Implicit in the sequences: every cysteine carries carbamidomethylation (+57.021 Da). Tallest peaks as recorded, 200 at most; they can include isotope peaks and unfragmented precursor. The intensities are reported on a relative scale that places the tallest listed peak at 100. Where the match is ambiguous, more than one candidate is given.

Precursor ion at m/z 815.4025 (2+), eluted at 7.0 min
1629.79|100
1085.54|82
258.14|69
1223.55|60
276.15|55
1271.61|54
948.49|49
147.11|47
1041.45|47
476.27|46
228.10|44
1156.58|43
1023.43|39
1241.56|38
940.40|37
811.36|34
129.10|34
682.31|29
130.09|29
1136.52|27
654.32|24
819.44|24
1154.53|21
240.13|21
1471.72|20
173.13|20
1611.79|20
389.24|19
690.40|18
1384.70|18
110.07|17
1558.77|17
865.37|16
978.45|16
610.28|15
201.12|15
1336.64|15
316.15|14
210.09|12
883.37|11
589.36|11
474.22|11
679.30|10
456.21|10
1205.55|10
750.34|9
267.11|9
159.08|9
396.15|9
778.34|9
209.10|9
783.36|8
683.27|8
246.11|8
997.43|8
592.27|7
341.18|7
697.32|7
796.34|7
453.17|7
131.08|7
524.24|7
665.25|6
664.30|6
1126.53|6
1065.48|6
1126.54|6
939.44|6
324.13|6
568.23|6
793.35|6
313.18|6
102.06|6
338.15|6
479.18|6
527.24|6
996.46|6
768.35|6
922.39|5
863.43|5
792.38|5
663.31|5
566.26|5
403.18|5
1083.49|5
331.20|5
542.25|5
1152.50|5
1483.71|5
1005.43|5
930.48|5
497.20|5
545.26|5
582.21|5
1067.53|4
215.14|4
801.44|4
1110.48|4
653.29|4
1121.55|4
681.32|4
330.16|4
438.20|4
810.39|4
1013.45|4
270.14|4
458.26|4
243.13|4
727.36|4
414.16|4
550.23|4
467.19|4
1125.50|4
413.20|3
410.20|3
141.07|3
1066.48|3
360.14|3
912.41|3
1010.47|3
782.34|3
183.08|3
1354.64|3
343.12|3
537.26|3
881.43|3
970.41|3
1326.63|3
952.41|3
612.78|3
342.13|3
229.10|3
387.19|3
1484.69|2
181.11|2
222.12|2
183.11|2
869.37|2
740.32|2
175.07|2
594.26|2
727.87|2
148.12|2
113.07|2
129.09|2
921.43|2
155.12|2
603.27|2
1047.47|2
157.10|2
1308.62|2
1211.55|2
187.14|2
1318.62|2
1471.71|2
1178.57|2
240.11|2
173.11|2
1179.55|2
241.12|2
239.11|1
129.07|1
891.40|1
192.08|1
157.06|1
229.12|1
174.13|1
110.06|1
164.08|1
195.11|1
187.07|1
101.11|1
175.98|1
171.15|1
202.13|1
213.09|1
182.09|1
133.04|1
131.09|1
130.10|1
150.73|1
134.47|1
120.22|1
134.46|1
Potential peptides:
1. ASSLDAHEETISIEK (99%)
PTMs: none
Calculated monoisotopic mass: 1628.7893 Da
Intensity explained: 76%
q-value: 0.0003
Observed mass: 1628.790 Da
Assigned peaks: 101.11 = immonium K | 102.06 = immonium E | 110.07 = immonium H | 129.10 = y1-H2O | 130.09 = y1-NH3 | 130.10 = y1-H2O isotope | 131.08 = a2 | 131.09 = y1-NH3 isotope | 141.07 = b2-H2O | 147.11 = y1 | 148.12 = y1 isotope | 157.06 = internal-SS-H2O | 159.08 = b2 | 173.13 = internal-SL-CO | 174.13 = internal-SL-CO isotope | 175.07 = internal-SS | 181.11 = internal-AH-CO | 183.11 = internal-SL-H2O | 187.07 = internal-DA | 187.14 = internal-TI-CO | 201.12 = internal-SL | 202.13 = internal-SL isotope | 209.10 = internal-AH | 215.14 = internal-TI | 228.10 = b3-H2O | 239.11 = internal-HE-CO | 243.13 = internal-IE | 246.11 = b3 | 258.14 = y2-H2O | 267.11 = internal-HE | 276.15 = y2 | 316.15 = internal-SLD | 324.13 = internal-DAH | 330.16 = internal-SIE | 338.15 = internal-AHE | 341.18 = b4-H2O | 342.13 = internal-EET-H2O | 360.14 = internal-EET | 387.19 = internal-SLDA | 389.24 = y3 | 396.15 = internal-HEE | 403.18 = internal-SSLD | 453.17 = internal-DAHE | 456.21 = b5-H2O | 458.26 = y4-H2O | 467.19 = internal-AHEE | 474.22 = b5 | 476.27 = y4 | 497.20 = internal-HEET | 527.24 = b6-H2O | 545.26 = b6 | 589.36 = y5 | 654.32 = a7 | 664.30 = b7-H2O | 682.31 = b7 | 690.40 = y6 | 727.36 = y13-H2O^2 | 727.87 = y13-H2O^2 isotope | 783.36 = a8 | 793.35 = b8-H2O | 811.36 = b8 | 819.44 = y7 | 922.39 = b9-H2O | 930.48 = y8-H2O | 940.40 = b9 | 948.49 = y8 | 1013.45 = a10 | 1023.43 = b10-H2O | 1041.45 = b10 | 1067.53 = y9-H2O | 1085.54 = y9 | 1126.54 = a11 | 1136.52 = b11-H2O | 1154.53 = b11 | 1156.58 = y10 | 1223.55 = b12-H2O | 1241.56 = b12 | 1271.61 = y11 | 1336.64 = b13-H2O | 1354.64 = b13 | 1384.70 = y12 | 1471.72 = y13 | 1558.77 = y14 | 1629.79 = p

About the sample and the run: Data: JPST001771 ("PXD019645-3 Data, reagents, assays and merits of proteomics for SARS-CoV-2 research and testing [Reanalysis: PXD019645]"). Cell lysates digested, peptides fractionated into many fractions (possibly stable isotope labelled), analysed by LC-MS/MS on an Orbitrap Fusion Lumos; reanalysed with MaxQuant. The sample: material: cells. Digestion of the proteins employed trypsin. The experiment used Orbitrap Fusion Lumos as its mass spectrometer.